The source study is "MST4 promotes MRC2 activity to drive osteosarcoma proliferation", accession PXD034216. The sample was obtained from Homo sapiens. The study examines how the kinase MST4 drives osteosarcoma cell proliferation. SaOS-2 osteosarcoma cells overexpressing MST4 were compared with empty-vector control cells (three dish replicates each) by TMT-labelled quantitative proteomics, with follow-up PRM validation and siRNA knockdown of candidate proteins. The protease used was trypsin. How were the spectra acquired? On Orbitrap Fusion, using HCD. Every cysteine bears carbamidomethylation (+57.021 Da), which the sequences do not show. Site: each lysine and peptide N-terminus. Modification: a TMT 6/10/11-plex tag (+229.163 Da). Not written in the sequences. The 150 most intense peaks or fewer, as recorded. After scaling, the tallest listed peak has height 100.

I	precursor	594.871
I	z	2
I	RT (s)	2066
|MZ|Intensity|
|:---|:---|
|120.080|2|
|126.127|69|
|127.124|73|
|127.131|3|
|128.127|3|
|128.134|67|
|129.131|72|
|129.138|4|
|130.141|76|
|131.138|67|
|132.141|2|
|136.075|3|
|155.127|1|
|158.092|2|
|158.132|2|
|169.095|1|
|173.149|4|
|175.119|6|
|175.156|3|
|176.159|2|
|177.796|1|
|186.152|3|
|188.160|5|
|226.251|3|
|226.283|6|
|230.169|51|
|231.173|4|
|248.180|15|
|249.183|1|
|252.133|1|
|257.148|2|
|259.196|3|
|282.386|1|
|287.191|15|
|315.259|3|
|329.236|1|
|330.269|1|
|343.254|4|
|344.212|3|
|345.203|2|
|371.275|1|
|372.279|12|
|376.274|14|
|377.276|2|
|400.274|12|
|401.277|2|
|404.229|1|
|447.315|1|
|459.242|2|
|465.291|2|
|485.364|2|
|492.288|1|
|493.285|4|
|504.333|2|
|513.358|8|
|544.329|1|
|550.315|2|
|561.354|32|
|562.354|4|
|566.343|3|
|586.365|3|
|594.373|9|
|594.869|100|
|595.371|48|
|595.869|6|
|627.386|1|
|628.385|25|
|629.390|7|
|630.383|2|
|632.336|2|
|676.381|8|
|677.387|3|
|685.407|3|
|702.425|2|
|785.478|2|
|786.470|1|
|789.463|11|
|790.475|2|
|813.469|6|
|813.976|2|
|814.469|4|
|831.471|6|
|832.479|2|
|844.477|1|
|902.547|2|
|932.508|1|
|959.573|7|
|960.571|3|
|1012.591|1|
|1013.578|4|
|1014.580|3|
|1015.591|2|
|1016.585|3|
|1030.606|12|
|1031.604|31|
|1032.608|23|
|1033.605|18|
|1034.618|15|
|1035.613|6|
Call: GILN[Deamidated]GQK
ID confidence: 99%
Next best: nothing close
Formula: C47[13C]8H95N11[15N]2O15
Theoretical neutral mass: 1187.7280 Da
Explained intensity: 76%
Bonds covered: 6 of 6
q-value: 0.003
Source protein: Tyrosine-protein kinase BAZ1B (BAZ1B, Q9UIG0)
Species: Homo sapiens
Observed mass: 1187.727 Da
Residues the ladder does not order: none
Peak labels: reporter ion at 126.127, reporter ion at 127.124, reporter ion at 127.131, reporter ion at 128.127, reporter ion at 128.134, reporter ion at 129.131, reporter ion at 129.138, reporter ion at 130.141, reporter ion at 131.138, reporter ion isotope at 132.141, intact tag at 230.169, intact tag isotope at 231.173, a1 at 259.196, b1 at 287.191, a2 at 372.279, y1 at 376.274, y1 isotope at 377.276, b2 at 400.274, b2 isotope at 401.277, a3 at 485.364, y2 at 504.333, b3 at 513.358, y3-NH3 at 544.329, y3 at 561.354, y3 isotope at 562.354, p^2 at 594.869, p^2 isotope at 595.371, p^2 2nd isotope at 595.869, b4 at 628.385, b4 isotope at 629.390, y4 at 676.381, y4 isotope at 677.387, b5 at 685.407, y5 at 789.463, b6 at 813.469, b6 isotope at 814.469, y6 at 902.547